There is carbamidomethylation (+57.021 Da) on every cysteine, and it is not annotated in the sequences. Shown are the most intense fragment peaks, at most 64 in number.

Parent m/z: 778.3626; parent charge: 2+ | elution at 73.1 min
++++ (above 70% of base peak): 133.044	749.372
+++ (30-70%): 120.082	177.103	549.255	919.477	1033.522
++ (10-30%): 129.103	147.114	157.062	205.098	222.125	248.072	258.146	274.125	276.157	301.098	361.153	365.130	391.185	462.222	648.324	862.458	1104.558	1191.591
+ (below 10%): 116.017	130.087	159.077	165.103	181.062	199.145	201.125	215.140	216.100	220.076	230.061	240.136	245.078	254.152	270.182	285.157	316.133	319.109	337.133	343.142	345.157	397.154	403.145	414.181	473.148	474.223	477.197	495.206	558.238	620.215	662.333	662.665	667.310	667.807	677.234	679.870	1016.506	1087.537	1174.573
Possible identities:
#1 GFCSANGITVSADQ[Deamidated]K (99%)
Modified residues: deamidation on Q14
Chemical formula: C64H102N18O25S
Monoisotopic mass: 1554.6984 Da
Error: +7.9 ppm
From protein: Serum paraoxonase/lactonase 3 (PON3, Q15166)
Residues: 218-232
Residues whose order the peaks leave open: G1-F2
Peak identities:
133.044,imm. C(cam)
749.372,y7
549.255,y5
177.103,a2
919.477,y9
120.082,imm. F
1033.522,y10
276.157,y2
365.130,b3
205.098,b2
1191.591,y12
648.324,y6
129.103,y1-H2O
258.146,y2-H2O
1104.558,y11
391.185,y3
462.222,y4
147.114,y1
301.098,internal CSA-H2O
248.072,internal CS
862.458,y8
220.076,internal CS-CO
319.109,internal CSA
620.215,b6-NH3
130.087,y1-NH3
403.145,internal SADQ[Deamidated]
677.234,b7-NH3
230.061,internal CS-H2O
667.807,y13-NH3^2
245.078,internal DQ[Deamidated]
1174.573,y12-NH3
285.157,internal NGI
337.133,a3
201.125,internal TV
215.140,internal IT
159.077,internal SA
667.310,y13-H2O^2
1087.537,y11-NH3

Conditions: Biological source: Homo sapiens. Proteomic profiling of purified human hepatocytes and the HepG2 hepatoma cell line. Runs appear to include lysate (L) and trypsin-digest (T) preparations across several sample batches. Conditions of this sample: method: Q Exactive, LC-MS/MS. Protein digestion was performed with trypsin. Which fragmentation method? HCD.